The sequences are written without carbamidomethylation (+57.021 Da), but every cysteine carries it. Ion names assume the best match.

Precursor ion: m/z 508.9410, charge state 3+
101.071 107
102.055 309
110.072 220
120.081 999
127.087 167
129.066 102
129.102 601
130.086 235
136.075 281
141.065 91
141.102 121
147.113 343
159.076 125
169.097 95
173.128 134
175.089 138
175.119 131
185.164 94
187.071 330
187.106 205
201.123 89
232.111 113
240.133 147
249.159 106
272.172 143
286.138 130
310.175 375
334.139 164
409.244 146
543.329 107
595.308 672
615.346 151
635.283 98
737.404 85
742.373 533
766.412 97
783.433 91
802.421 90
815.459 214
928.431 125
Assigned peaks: y1 +K = 147.113, y2 +Y = 310.175, y3 +V = 409.244, y5 +GE = 595.308, y6 +F = 742.373, y8 +GE = 928.431, b8 = 783.433, y1-H2O = 129.102, y1-NH3 = 130.086, b2-NH3 = 240.133, b2-H2O 2+ = 120.081, b8-NH3 = 766.412, a1 = 101.071, internal GA = 129.066, internal GE-CO = 159.076, internal GE = 187.071, internal GEV = 286.138, internal GEF = 334.139, immonium E = 102.055, immonium Y = 136.075
Best candidate: QKVIGAGEFGEVYK, 0.90
Mods: none | Calculated monoisotopic mass: 1523.7984 Da | Error: +1.8 ppm | Bonds covered: 6 of 13 | Species: Homo sapiens | Observed mass: 1523.801 Da

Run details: Species: Homo sapiens. Conditions of this sample: material: cell line; strain: OVCA433. Digest: trypsin. Fragmentation = HCD.